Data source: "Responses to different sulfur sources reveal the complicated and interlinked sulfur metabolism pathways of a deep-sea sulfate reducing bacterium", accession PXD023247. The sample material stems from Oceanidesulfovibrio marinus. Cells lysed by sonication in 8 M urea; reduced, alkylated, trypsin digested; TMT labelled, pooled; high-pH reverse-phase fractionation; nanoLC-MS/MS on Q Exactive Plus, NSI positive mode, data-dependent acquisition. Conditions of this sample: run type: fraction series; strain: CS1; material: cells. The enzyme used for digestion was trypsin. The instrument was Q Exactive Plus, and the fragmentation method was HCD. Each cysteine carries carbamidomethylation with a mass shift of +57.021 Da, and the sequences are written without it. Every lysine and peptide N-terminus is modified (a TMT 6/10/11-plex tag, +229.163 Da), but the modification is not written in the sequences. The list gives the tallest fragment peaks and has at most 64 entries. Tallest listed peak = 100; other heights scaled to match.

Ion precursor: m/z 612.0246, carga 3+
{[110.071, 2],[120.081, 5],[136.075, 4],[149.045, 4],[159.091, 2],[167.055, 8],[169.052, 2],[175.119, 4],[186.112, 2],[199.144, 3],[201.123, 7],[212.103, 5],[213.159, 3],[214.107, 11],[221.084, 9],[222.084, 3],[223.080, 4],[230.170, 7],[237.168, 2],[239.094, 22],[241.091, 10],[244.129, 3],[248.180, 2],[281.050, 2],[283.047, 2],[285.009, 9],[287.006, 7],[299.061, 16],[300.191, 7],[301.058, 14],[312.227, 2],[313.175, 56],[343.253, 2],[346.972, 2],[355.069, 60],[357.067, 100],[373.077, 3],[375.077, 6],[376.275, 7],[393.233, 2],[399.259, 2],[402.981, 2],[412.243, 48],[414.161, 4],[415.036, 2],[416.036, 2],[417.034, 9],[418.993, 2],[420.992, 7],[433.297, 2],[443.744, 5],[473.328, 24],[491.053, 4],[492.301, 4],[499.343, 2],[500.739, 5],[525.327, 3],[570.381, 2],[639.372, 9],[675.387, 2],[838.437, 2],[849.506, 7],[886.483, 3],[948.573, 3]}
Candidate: YVFPLVPNSDPK (90%)
PTMs: only the fixed ones
Matched intensity: 15%
Bond coverage: 8 of 11
Measured neutral mass: 1833.052 Da
Residues whose order the peaks leave open: P4-L5, P7-N8, S9-D10
Fragment ions:
376.28 → y1+ +K
473.33 → y2+ +P
237.17 → y2++
675.39 → y4+ +SD
886.48 → y6+ +PN
443.74 → y6++
393.23 → b1+ +Y
492.30 → b2+ +V
639.37 → b3+ +F
849.51 → b5+ +PL
948.57 → b6+ +V
120.08 → immonium F
136.08 → immonium Y
230.17 → tag ion